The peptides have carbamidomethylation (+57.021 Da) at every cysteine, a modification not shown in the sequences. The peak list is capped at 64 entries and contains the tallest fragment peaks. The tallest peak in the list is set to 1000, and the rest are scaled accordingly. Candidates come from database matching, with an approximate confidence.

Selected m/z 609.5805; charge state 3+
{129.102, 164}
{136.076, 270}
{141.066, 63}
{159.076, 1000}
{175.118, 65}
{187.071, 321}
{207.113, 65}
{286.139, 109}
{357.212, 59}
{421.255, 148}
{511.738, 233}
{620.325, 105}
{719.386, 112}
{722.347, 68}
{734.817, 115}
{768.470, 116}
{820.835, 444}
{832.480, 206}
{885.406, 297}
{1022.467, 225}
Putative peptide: DAGDDEAMHYDADFVR
Match confidence: probable, 90%
Other candidates: none
Monoisotopic mass: 1825.7213 Da
Precursor mass error: -0.9 ppm
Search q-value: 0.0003
Protein match: Lysine--tRNA ligase (lysS, Q88MS3)
Location: 443-458
Protein's organism: Pseudomonas putida
Measured neutral mass: 1825.720 Da
Identified fragments: a2 at 159.076 | y14^2 at 820.835 | b2 at 187.071 | y7 at 885.406 | Imm-Y at 136.076 | y8^2 at 511.738 | y8 at 1022.467 | y3 at 421.255 | y12^2 at 734.817 | y6 at 722.347 | y1 at 175.118

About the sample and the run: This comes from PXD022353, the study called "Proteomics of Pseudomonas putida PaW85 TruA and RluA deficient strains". The specimen is from Pseudomonas putida KT2440. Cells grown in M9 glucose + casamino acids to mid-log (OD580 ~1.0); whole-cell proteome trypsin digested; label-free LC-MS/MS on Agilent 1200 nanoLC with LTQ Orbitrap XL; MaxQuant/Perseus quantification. Experimental condition: strain: PaW85 (KT2440 isogenic); material: whole cells; genotype: truA deletion; medium: M9 glucose + casamino acids; time: mid-log phase. Digest: trypsin. These spectra were measured on LTQ Orbitrap XL.